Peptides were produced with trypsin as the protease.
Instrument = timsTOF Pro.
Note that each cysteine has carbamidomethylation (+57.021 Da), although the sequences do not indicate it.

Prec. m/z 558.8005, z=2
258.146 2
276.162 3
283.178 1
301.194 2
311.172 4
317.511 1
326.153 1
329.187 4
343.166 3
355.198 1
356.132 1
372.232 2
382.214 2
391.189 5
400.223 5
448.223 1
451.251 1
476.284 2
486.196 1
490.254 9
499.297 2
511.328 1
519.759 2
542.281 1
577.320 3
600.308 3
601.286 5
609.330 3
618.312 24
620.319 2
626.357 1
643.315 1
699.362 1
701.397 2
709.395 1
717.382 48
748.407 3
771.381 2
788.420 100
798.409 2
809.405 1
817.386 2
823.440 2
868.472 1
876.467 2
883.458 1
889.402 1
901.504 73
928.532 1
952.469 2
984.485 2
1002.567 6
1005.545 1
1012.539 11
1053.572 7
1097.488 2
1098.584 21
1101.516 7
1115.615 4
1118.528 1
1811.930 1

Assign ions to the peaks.
y2-H2O 258.146; y2 276.162; a3 301.194; b3-H2O 311.172; b3 329.187; QVD internal 343.166; b4-H2O 382.214; y3 391.189; b4 400.223; y8²⁺ 451.251; y4 490.254; b5 499.297; y5-H2O 600.308; y5-NH3 601.286; b6-H2O 609.330; y5 618.312; y6-H2O 699.362; b7-NH3 709.395; y6 717.382; y7-NH3 771.381; y7 788.420; b8-H2O 823.440; y8 901.504; b9-H2O 952.469; y9 1002.567

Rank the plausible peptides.
#1 NTLAVQVDEK [0.99]

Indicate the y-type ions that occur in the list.
y2, y3, y4, y5, y6, y7, y8 and y9.